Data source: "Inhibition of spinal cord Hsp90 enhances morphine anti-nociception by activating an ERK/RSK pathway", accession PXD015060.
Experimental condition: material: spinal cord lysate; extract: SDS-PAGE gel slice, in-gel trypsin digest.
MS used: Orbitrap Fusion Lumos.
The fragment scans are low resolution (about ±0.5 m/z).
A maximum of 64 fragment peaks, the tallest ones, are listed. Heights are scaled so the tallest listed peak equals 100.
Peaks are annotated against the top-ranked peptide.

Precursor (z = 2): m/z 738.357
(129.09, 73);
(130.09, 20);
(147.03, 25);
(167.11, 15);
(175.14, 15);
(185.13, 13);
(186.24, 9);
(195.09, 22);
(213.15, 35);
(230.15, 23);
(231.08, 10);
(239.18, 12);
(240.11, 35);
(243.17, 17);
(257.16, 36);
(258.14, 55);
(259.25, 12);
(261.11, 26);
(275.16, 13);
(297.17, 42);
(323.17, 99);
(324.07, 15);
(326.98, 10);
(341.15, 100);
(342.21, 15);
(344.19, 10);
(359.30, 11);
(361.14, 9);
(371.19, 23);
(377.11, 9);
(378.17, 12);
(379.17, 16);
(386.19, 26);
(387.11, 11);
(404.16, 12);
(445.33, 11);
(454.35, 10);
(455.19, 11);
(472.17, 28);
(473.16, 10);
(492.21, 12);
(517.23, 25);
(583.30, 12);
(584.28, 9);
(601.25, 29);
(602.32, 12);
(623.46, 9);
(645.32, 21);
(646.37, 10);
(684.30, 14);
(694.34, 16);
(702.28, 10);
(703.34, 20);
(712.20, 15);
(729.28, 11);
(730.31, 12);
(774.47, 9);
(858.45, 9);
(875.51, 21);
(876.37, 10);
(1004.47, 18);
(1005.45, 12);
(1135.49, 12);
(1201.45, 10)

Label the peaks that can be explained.
147.03 -> y1, 275.16 -> y2, 404.16 -> y3, 517.23 -> y4, 645.32 -> y5, 774.47 -> y6, 875.51 -> y7, 1004.47 -> y8, 1135.49 -> y9, 213.15 -> b2, 341.15 -> b3, 472.17 -> b4, 601.25 -> b5, 702.28 -> b6, 1201.45 -> b10, 129.09 -> y1-H2O, 257.16 -> y2-H2O, 258.14 -> y2-NH3, 386.19 -> y3-H2O, 858.45 -> y7-NH3, 195.09 -> b2-H2O, 323.17 -> b3-H2O, 455.19 -> b4-NH3, 583.30 -> b5-H2O, 684.30 -> b6-H2O, 185.13 -> a2, 729.28 -> precursor-H2O²⁺, 473.16 -> b4 iso1, 602.32 -> b5 iso1, 646.37 -> y5 iso1, 876.37 -> y7 iso1, 1005.45 -> y8 iso1

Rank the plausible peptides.
#1 (-17.03)-QTQMETEKLEQK	high, 99%

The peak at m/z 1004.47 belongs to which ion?
The peak at m/z 1004.47 is assigned to y8, which represents the last 8 residues (ETEKLEQK), charge 1+.

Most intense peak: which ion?
Ion b3 is the peak at m/z 341.15: the first 3 residues (QTQ), charge 1+.

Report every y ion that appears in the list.
y1, y2, y3, y4, y5, y6, y7, y8 and y9.

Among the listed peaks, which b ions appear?
b2, b3, b4, b5, b6 and b10.